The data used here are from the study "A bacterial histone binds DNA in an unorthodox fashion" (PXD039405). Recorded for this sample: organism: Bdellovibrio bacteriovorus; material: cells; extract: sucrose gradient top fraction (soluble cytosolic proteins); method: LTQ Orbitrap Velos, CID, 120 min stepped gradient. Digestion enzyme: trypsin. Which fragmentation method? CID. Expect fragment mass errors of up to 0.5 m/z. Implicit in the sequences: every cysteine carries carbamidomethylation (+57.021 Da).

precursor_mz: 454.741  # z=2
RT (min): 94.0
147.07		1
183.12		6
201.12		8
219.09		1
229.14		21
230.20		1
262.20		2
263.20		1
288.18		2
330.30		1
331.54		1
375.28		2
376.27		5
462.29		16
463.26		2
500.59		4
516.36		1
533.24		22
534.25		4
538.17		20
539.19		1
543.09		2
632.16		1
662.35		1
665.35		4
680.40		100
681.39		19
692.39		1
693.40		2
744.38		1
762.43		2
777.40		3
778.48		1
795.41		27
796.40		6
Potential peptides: {"IDFASLDK": "confident, 99%"}
Chemical formula: C41H65N9O14 | Bond coverage: 7 of 7 | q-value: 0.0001 | Source protein: 4-hydroxy-tetrahydrodipicolinate synthase (dapA, Q6MRM9) | Protein positions: 20-27 | Organism: Bdellovibrio bacteriovorus | Observed mass: 907.467 Da
Peaks accounted for:
- 262.20: y2 +DK
- 375.28: y3 +L
- 462.29: y4 +S
- 533.24: y5 +A
- 680.40: y6 +F
- 795.41: y7 +D
- 229.14: b2 +ID
- 376.27: b3 +F
- 534.25: b5 +AS
- 762.43: b7 +LD
- 777.40: y7-H2O
- 201.12: a2
- 463.26: y4 isotope
- 681.39: y6 isotope
- 796.40: y7 isotope